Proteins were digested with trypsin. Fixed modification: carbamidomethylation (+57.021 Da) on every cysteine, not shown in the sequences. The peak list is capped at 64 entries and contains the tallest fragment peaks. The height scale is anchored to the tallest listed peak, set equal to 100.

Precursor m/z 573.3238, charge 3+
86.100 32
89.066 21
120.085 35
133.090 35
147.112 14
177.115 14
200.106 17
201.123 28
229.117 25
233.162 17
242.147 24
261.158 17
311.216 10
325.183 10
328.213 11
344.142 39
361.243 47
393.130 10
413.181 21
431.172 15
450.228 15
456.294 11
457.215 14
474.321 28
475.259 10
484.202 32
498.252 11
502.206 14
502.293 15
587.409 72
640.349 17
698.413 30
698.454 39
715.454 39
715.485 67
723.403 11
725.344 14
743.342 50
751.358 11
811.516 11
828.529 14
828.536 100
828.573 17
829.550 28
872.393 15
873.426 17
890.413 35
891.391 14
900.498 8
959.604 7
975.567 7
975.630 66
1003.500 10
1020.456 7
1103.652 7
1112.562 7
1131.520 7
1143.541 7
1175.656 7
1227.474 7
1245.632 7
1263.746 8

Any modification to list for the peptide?
No, nothing to report.

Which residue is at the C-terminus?
Lysine, symbol K.

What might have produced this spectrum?
IDDLSAQFLQIITLK (confidence 99%)

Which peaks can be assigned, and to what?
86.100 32 unassigned
89.066 21 unassigned
120.085 35 unassigned
133.090 35 unassigned
147.112 14 y1
177.115 14 unassigned
200.106 17 unassigned
201.123 28 a2
229.117 25 b2
233.162 17 internal FL-CO
242.147 24 internal LQ
261.158 17 internal FL
311.216 10 unassigned
325.183 10 unassigned
328.213 11 unassigned
344.142 39 b3
361.243 47 y3
393.130 10 unassigned
413.181 21 unassigned
431.172 15 internal DDLS
450.228 15 unassigned
456.294 11 unassigned
457.215 14 unassigned
474.321 28 y4
475.259 10 unassigned
484.202 32 unassigned
498.252 11 unassigned
502.206 14 unassigned
502.293 15 unassigned
587.409 72 y5
640.349 17 unassigned
698.413 30 unassigned
698.454 39 y6-NH3
715.454 39 unassigned
715.485 67 y6
723.403 11 unassigned
725.344 14 b7-H2O
743.342 50 b7
751.358 11 unassigned
811.516 11 y7-NH3
828.529 14 unassigned
828.536 100 y7
828.573 17 unassigned
829.550 28 unassigned
872.393 15 b8-H2O
873.426 17 unassigned
890.413 35 b8
891.391 14 unassigned
900.498 8 unassigned
959.604 7 unassigned
975.567 7 unassigned
975.630 66 y8
1003.500 10 b9
1020.456 7 unassigned
1103.652 7 y9
1112.562 7 unassigned
1131.520 7 unassigned
1143.541 7 unassigned
1175.656 7 unassigned
1227.474 7 unassigned
1245.632 7 unassigned
1263.746 8 unassigned

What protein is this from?
Transcription-repair-coupling factor (mfd, O26066, Helicobacter pylori), residues 928 to 942.

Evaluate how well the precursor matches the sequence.
The m/z calculates to 573.3293, so the error is -9.7 ppm.